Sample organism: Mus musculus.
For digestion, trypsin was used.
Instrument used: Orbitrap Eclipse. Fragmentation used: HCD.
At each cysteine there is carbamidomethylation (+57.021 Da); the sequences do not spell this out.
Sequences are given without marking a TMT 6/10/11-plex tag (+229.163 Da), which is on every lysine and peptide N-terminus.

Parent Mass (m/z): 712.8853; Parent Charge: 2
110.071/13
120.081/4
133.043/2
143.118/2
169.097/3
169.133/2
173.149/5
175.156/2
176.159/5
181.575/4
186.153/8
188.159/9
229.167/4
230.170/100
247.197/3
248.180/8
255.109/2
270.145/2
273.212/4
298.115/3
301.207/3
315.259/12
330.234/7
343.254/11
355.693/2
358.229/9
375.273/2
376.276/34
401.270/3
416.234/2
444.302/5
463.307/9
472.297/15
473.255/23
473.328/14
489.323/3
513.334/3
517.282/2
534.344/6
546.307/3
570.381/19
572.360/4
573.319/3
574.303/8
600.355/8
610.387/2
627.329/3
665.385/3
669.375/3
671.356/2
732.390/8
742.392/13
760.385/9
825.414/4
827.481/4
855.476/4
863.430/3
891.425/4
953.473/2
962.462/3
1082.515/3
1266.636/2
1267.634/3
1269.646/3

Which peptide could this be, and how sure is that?
LEQCMASK [99%]

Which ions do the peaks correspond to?
230.170 (intact tag) | 376.276 (y1+) | 472.297 (b2+) | 315.259 (a1+) | 343.254 (b1+) | 760.385 (b4+) | 463.307 (y2+) | 732.390 (a4+) | 600.355 (b3+) | 534.344 (y3+) | 444.302 (a2+) | 825.414 (y5+) | 891.425 (b5+) | 572.360 (a3+) | 863.430 (a5+) | 665.385 (y4+) | 962.462 (b6+) | 1082.515 (y7+) | 133.043 (imm(C(cam))) | 953.473 (y6+)

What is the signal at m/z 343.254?
That's b1+ at m/z 343.254, in other words the first residue (L), charge 1+.

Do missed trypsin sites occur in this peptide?
None.